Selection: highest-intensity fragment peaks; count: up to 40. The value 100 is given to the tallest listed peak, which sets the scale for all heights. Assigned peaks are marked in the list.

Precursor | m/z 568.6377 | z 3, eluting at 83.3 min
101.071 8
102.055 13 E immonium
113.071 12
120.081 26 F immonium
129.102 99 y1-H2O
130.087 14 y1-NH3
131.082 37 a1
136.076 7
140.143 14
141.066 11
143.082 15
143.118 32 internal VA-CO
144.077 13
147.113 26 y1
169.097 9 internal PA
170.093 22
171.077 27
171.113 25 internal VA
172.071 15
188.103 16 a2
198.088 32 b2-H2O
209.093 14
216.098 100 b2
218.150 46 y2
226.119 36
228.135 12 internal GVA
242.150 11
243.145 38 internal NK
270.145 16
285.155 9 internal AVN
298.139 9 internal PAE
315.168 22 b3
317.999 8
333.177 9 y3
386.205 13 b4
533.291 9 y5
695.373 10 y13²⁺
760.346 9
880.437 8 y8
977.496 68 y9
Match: (+57.02)-TGVAVNKPAEFTVDAK
Posterior probability: 75%
Next best: something unlisted, 25%
Measured neutral mass: 1702.891 Da

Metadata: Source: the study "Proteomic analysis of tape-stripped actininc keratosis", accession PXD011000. Sample source (organism): Homo sapiens. Tape-stripped stratum corneum; RapiGest extraction with sonication and heating, TCEP reduction, iodoacetamide alkylation, trypsin digestion, Oasis HLB desalting; label-free LC-MS/MS on Q Exactive. Conditions of this sample: material: skin stratum corneum (tape strip); clinical group: normal skin. Protease for the digest: trypsin. The instrument in this experiment was Q Exactive; ions were fragmented by HCD.